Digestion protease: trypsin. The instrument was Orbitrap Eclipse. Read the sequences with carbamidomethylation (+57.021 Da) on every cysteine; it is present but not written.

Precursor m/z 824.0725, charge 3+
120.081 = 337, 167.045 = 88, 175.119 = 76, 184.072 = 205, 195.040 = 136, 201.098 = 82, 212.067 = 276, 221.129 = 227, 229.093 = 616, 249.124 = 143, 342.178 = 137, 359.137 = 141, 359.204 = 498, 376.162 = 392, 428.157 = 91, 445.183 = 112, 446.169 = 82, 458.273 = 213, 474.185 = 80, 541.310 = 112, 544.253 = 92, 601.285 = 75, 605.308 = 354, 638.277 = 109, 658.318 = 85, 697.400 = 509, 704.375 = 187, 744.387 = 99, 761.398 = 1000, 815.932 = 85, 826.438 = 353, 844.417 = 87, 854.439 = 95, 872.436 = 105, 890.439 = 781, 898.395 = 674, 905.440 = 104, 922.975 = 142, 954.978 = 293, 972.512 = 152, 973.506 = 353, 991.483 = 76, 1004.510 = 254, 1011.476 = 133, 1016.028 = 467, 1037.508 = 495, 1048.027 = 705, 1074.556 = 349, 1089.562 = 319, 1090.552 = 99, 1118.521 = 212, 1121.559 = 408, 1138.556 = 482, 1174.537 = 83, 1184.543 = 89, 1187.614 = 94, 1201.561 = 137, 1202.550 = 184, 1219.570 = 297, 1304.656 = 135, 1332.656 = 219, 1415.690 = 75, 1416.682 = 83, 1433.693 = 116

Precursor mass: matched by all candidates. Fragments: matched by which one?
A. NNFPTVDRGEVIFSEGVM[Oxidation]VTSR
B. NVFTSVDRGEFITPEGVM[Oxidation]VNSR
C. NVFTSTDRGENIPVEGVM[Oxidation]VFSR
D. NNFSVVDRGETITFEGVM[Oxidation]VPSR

NNFSVVDRGETITFEGVM[Oxidation]VPSR, choice D. Ion types: b and y; matched: 5 for A, 3 for B, 1 for C and 20 for D.

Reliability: 99%
Assignments: 175.12 is y1, 359.20 is y3, 458.27 is y4, 605.31 is y5, 704.38 is y6, 761.40 is y7, 890.44 is y8, 1037.51 is y9, 1138.56 is y10, 905.44 is y16^2, 954.98 is y17^2, 1004.51 is y18^2, 1048.03 is y19^2, 1121.56 is y20^2, 229.09 is b2, 376.16 is b3, 1118.52 is b10, 1219.57 is b11, 1332.66 is b12, 1433.69 is b13, 342.18 is y3-NH3, 221.13 is y4-NH3^2, 541.31 is y5-CH4SO, 697.40 is y7-CH4SO, 826.44 is y8-CH4SO, 872.44 is y8-H2O, 973.51 is y9-CH4SO, 1074.56 is y10-CH4SO, 922.98 is y17-CH4SO^2, 972.51 is y18-CH4SO^2, 1016.03 is y19-CH4SO^2, 1089.56 is y20-CH4SO^2, 212.07 is b2-NH3, 359.14 is b3-NH3, 445.18 is b4-H2O, 446.17 is b4-NH3, 544.25 is b5-H2O, 1201.56 is b11-H2O, 1202.55 is b11-NH3, 601.29 is b11-H2O^2, 658.32 is b12-NH3^2, 1415.69 is b13-H2O, 1416.68 is b13-NH3, 201.10 is a2, 1304.66 is a12, 249.12 is int. TF, 120.08 is immonium F